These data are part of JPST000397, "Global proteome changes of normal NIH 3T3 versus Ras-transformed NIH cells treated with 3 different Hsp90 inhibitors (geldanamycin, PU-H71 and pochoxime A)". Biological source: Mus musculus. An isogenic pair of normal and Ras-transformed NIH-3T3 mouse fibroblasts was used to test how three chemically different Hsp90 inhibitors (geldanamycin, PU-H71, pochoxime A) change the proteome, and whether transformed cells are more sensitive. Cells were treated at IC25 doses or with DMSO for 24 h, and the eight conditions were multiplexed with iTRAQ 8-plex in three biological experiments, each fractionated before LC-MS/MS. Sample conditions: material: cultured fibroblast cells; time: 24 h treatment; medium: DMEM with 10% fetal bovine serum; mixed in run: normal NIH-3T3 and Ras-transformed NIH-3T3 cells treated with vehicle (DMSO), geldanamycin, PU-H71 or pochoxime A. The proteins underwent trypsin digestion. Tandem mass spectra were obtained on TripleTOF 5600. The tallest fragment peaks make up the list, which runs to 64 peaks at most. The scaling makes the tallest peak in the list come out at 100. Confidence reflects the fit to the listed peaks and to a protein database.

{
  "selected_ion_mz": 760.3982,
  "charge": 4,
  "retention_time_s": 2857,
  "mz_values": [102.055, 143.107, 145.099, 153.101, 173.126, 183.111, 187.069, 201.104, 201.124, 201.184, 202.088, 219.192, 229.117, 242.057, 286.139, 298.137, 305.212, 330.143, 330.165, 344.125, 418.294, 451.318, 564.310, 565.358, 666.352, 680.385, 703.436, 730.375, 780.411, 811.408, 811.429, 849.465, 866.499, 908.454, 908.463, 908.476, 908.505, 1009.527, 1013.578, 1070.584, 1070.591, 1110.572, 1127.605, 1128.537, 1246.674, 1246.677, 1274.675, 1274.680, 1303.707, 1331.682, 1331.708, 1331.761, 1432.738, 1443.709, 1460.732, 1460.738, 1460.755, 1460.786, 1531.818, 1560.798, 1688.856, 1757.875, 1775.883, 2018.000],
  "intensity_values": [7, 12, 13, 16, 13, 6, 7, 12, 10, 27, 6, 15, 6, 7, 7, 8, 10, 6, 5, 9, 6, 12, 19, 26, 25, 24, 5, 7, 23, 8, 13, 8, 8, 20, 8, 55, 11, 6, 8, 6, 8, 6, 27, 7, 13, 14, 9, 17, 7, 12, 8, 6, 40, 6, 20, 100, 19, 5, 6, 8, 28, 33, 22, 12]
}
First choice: [+304.2054]-IREYFGGFGEVESIELPMDNK[+304.2054] [99%]
Mods: an iTRAQ 8-plex tag on the N-terminus and an iTRAQ 8-plex tag on K21 | Formula: C123[13C]14H212N32[15N]2O41S | Bond coverage: 18 of 20 | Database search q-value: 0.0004 | From protein: Heterogeneous nuclear ribonucleoprotein D0 (Hnrnpd, Q60668) | Neutral mass: 3037.564 Da
Fragment ions:
ion	m/z
y_5	908.476
b_13-H2O	1757.875
b_12	1688.856
b_7	1127.605
y_2	565.358
b_9 2+	666.352
y_3	680.385
b_11 2+	780.411
b_13	1775.883
b_7 2+	564.310
b_10	1460.755
b_8	1274.680
a_8	1246.677
int SI-CO	173.126
y_8-NH3	1246.674
y_4	811.429
b_15	2018.000
y_1	451.318
int SI	201.124
intact tag	305.212
int PMD	344.125
b_9	1331.708
b_5	1013.578
b_4	866.499
y_11-H2O	1560.798
b_4-NH3	849.465
b_6	1070.591
int GE	187.069
int GEV	286.139
Imm-E	102.055
a_9	1303.707
b_7-NH3	1110.572
b_1	418.294
int SI-H2O	183.111
int EV	229.117
b_15 2+	1009.527
b_10-NH3	1443.709
int ESI	330.165
b_3	703.436